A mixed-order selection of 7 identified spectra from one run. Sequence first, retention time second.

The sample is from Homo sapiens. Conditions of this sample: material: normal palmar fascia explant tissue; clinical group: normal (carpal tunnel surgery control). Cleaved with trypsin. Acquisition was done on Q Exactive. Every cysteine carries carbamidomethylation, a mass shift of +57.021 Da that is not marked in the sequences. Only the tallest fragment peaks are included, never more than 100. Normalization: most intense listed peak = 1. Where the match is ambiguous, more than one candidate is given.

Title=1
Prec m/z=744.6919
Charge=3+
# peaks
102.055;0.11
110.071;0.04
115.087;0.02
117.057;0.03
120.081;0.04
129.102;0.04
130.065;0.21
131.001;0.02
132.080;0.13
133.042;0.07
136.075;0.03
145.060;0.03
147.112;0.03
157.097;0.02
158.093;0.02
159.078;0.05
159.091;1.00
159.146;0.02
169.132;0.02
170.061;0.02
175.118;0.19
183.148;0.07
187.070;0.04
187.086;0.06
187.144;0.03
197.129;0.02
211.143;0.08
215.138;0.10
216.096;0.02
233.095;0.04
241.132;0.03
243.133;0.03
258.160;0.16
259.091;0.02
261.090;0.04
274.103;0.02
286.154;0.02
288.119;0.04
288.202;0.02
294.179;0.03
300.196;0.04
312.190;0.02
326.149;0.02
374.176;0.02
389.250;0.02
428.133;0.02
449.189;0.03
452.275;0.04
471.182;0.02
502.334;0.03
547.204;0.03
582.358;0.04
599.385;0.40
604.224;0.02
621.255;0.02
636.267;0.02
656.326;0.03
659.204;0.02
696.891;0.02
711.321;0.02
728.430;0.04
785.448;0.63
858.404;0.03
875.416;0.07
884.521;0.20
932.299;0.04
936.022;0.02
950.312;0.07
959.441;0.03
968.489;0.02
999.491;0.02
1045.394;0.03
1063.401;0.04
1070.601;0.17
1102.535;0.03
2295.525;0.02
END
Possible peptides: {"SGEGDTGCGELVWVGEPLTLR": 0.99}
Fragment assignments: 102.055 immonium E, 129.102 internal VG-CO, 133.042 immonium C(cam), 145.060 b2, 157.097 internal VG, 158.093 y1-NH3, 159.091 immonium W, 175.118 y1, 183.148 internal PL-CO, 187.070 internal GE, 187.144 internal LT-CO, 197.129 internal LT-H2O, 211.143 internal PL, 215.138 internal LT, 243.133 internal EL, 258.160 internal VW-CO, 274.103 b3, 286.154 internal VW, 288.202 y2, 294.179 internal PLT-H2O, 300.196 y5^2, 312.190 internal PLT, 389.250 y3, 502.334 y4, 547.204 b6, 582.358 y5-NH3, 599.385 y5, 604.224 b7, 728.430 y6, 785.448 y7, 884.521 y8, 932.299 b10-H2O, 950.312 b10, 1045.394 b11-H2O, 1063.401 b11, 1070.601 y9
tR = 30.8 min

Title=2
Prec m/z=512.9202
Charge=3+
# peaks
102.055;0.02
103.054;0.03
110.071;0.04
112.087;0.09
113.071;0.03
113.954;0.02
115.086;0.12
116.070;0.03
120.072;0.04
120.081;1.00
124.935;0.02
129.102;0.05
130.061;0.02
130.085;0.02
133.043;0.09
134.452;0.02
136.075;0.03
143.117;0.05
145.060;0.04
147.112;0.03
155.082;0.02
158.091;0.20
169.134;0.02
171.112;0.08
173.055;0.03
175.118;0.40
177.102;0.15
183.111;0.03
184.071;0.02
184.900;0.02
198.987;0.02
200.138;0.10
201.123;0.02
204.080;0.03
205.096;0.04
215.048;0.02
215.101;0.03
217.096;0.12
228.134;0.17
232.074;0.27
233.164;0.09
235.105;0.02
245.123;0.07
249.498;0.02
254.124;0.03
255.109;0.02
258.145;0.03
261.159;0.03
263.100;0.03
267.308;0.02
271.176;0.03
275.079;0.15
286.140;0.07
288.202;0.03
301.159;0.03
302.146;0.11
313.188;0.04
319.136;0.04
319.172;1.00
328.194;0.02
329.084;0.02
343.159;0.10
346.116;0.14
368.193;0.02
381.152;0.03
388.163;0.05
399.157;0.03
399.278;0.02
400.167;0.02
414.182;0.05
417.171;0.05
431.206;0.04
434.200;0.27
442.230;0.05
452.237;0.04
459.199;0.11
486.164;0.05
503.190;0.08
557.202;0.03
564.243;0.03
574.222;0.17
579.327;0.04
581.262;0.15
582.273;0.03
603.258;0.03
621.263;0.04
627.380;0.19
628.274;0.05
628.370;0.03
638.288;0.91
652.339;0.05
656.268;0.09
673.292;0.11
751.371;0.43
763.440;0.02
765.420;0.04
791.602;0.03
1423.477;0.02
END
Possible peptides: {"ACNLDVILGFDGSR": 0.99}
Fragment assignments: 112.087 immonium R-NH3, 120.081 immonium F, 133.043 immonium C(cam), 143.117 internal LG-CO, 145.060 internal GS, 158.091 y1-NH3, 171.112 internal LG, 173.055 internal DG, 175.118 y1, 177.102 internal GF-CO, 200.138 internal NL-CO, 204.080 a2, 205.096 internal GF, 215.101 internal DV, 228.134 internal NL, 232.074 b2, 235.105 internal FD-CO, 245.123 y2-NH3, 263.100 internal FD, 275.079 internal CN, 301.159 y3-H2O, 302.146 y3-NH3, 319.172 y3, 343.159 internal NLD, 346.116 b3, 388.163 internal CNL, 417.171 y4-NH3, 431.206 a4, 434.200 y4, 442.230 internal NLDV, 459.199 b4, 503.190 internal CNLD, 557.202 b5-NH3, 564.243 y5-NH3, 574.222 b5, 581.262 y5, 621.263 y6-NH3, 638.288 y6, 656.268 b6-NH3, 673.292 b6, 751.371 y7
tR = 29.8 min

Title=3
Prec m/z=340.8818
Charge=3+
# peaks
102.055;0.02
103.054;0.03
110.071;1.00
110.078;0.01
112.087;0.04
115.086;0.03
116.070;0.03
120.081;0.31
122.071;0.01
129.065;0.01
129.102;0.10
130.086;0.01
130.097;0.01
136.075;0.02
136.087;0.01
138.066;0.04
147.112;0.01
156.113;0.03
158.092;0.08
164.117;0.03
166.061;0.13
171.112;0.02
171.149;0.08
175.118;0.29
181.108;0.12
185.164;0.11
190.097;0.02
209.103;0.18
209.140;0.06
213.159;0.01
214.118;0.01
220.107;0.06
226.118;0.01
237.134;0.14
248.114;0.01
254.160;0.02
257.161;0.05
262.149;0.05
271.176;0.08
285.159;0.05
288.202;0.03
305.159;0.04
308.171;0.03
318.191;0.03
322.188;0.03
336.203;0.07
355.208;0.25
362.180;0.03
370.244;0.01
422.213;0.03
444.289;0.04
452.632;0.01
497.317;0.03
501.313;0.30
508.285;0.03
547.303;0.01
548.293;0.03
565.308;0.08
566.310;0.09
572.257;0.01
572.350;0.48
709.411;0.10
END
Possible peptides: {"IVVHAGGVIR": 0.99}
Fragment assignments: 110.071 immonium H, 112.087 immonium R-NH3, 129.065 internal AG, 158.092 y1-NH3, 175.118 y1, 181.108 internal HA-CO, 185.164 a2, 209.103 internal HA, 209.140 internal VH-CO, 213.159 b2, 214.118 internal GGV, 237.134 internal VH, 271.176 y2-NH3, 288.202 y2, 308.171 internal VHA, 336.203 internal VVH, 355.208 y7^2, 370.244 y3-NH3, 444.289 y4, 501.313 y5, 572.350 y6, 709.411 y7
tR = 22.4 min

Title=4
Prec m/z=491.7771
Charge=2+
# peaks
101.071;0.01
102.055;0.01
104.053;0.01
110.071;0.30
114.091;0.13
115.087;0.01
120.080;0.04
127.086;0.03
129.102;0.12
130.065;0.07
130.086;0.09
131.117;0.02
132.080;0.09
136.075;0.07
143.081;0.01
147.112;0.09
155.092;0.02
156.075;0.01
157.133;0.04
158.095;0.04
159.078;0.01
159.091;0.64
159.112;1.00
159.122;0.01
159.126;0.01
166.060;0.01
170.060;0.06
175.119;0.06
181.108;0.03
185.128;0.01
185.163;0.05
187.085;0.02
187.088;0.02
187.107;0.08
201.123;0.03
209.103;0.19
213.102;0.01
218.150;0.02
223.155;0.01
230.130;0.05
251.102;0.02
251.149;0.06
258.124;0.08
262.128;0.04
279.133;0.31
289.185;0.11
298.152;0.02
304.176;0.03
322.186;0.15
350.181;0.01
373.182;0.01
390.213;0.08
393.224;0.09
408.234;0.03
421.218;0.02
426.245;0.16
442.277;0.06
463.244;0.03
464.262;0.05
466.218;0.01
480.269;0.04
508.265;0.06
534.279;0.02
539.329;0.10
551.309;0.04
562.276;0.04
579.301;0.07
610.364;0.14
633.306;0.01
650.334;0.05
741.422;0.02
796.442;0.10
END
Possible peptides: {"SVWAIHAAK": 0.99}
Fragment assignments: 110.071 immonium H, 115.087 internal AA-CO, 129.102 y1-H2O, 130.086 y1-NH3, 143.081 internal AA, 147.112 y1, 157.133 internal AI-CO, 159.091 immonium W, 159.112 a2, 181.108 internal HA-CO, 185.128 internal AI, 187.107 b2, 201.123 y2-NH3, 209.103 internal HA, 218.150 y2, 223.155 internal IH-CO, 230.130 internal WA-CO, 251.149 internal IH, 258.124 internal WA, 289.185 y3, 322.186 internal AIH, 373.182 b3, 390.213 y7-NH3^2, 393.224 internal AIHA, 408.234 y4-H2O, 426.245 y4, 508.265 internal WAIH, 539.329 y5, 610.364 y6, 796.442 y7
tR = 23.8 min

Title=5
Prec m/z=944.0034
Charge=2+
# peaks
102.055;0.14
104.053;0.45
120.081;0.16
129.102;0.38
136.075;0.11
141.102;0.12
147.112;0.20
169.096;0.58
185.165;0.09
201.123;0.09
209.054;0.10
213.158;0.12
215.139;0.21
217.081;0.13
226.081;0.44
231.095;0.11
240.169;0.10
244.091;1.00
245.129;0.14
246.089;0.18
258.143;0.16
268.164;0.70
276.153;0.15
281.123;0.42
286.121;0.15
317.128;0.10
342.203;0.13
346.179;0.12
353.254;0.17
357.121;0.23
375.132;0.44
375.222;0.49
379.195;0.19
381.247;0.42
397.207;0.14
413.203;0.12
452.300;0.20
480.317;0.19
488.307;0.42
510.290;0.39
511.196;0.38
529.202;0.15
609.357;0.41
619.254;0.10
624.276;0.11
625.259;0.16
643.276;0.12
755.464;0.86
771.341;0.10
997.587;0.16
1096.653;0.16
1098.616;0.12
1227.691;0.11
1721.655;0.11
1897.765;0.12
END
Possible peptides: {"ENMATLMVLEPAVIVEK": 0.99}
Fragment assignments: 102.055 a1, 104.053 immonium M, 129.102 y1-H2O, 141.102 internal PA-CO, 147.112 y1, 169.096 internal PA, 185.165 internal VL-CO, 213.158 internal VL, 215.139 internal TL, 226.081 b2-H2O, 244.091 b2, 245.129 internal LM, 246.089 internal NM, 258.143 y2-H2O, 268.164 internal PAV, 276.153 y2, 317.128 internal NMA, 342.203 internal VLE, 346.179 internal TLM, 357.121 b3-H2O, 375.132 b3, 375.222 y3, 381.247 internal PAVI, 397.207 internal EPAV, 480.317 internal PAVIV, 488.307 y4, 529.202 b5-H2O, 609.357 internal PAVIVE, 643.276 b6-NH3, 755.464 y7, 997.587 y9, 1096.653 y10, 1227.691 y11
tR = 32.2 min

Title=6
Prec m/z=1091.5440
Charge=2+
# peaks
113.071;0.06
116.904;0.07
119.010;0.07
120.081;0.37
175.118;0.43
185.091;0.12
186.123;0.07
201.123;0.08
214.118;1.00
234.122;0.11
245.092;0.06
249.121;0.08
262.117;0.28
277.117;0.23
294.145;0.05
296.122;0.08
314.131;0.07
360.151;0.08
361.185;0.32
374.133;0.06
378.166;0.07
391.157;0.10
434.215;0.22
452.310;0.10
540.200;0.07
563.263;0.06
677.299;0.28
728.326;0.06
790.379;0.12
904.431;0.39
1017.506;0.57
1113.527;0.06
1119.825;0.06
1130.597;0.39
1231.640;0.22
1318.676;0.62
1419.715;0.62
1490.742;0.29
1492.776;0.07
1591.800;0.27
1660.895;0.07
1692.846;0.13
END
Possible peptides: {"VNFETTATSTILNINECVR": 0.99}
Fragment assignments: 120.081 immonium F, 175.118 y1, 186.123 a2, 214.118 b2, 234.122 internal NF-CO, 249.121 internal FE-CO, 262.117 internal NF, 277.117 internal FE, 360.151 internal FET-H2O, 361.185 b3, 378.166 internal FET, 391.157 internal NFE, 434.215 y3, 563.263 y4, 677.299 y5, 790.379 y6, 904.431 y7, 1017.506 y8, 1130.597 y9, 1231.640 y10, 1318.676 y11, 1419.715 y12, 1490.742 y13, 1591.800 y14, 1692.846 y15
tR = 29.3 min

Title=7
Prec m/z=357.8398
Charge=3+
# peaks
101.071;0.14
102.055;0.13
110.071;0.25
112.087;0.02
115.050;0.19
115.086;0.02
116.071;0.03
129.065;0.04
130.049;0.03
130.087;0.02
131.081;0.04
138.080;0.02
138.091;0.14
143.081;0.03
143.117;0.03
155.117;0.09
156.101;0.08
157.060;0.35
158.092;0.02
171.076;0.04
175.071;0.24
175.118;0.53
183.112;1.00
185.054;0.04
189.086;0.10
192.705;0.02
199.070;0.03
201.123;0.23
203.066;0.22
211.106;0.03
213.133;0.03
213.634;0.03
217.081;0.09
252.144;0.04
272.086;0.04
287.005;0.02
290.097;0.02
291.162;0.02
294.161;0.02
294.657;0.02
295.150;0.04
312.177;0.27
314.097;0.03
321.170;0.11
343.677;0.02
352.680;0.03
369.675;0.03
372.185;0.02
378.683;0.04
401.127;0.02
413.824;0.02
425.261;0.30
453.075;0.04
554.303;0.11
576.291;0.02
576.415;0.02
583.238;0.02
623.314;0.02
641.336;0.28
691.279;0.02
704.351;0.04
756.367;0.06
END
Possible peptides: {"EVSDSEIHR": 0.99}
Fragment assignments: 102.055 a1, 110.071 immonium H, 112.087 immonium R-NH3, 158.092 y1-NH3, 175.071 internal SD-CO, 175.118 y1, 185.054 internal SD-H2O, 189.086 internal SE-CO, 199.070 internal SE-H2O, 201.123 a2, 203.066 internal SD, 211.106 b2-H2O, 213.133 y3^2, 217.081 internal SE, 272.086 internal SDS-H2O, 290.097 internal SDS, 295.150 y2-NH3, 312.177 y2, 321.170 y5^2, 369.675 y6-H2O^2, 378.683 y6^2, 425.261 y3, 554.303 y4, 641.336 y5, 756.367 y6
tR = 16.4 min